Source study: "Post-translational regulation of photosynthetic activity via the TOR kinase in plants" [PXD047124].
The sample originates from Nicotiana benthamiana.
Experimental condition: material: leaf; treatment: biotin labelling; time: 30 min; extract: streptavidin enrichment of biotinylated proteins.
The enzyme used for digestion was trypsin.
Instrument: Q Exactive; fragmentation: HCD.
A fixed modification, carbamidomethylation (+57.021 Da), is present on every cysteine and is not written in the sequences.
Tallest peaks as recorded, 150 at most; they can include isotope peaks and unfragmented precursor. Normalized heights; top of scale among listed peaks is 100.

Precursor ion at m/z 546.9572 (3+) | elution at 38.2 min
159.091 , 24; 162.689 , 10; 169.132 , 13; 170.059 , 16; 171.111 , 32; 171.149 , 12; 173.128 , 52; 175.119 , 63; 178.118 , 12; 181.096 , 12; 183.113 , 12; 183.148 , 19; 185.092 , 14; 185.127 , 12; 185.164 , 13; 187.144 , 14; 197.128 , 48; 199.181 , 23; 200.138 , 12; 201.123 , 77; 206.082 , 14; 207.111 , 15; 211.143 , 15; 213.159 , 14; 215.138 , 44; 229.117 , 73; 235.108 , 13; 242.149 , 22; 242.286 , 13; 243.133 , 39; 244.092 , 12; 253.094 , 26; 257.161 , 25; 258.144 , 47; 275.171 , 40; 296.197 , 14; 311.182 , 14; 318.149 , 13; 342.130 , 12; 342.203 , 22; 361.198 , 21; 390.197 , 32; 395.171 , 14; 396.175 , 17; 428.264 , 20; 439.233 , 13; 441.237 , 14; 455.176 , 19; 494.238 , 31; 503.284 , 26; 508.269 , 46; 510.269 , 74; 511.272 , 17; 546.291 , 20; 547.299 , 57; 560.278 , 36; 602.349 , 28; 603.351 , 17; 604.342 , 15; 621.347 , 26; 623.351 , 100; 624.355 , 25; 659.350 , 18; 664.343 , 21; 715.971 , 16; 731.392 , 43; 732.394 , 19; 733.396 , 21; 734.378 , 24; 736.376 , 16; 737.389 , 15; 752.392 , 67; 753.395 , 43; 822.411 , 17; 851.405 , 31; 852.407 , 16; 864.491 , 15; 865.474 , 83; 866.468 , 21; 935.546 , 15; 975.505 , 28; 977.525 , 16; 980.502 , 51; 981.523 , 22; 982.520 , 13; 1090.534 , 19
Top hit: GILQHDPFEVLDQK (confidence 99%)
PTMs: none
Calculated monoisotopic mass: 1637.8413 Da
Observed mass: 1637.850 Da
Order not shown by the fragments: G1-I2, L3-H5, P7-F8, Q13-K14
Labelled peaks:
- y2 +QK, 275.171
- y3 +D, 390.197
- y4 +L, 503.284
- y5 +V, 602.349
- y6 +E, 731.392
- y8 +PF, 975.505
- y9 +D, 1090.534
- b2 +GI, 171.111
- b6, 664.343
- y2-H2O, 257.161
- y2-NH3, 258.144
- b10-NH3^2+, 560.278
- y5 isotope, 603.351
- y6 isotope, 732.394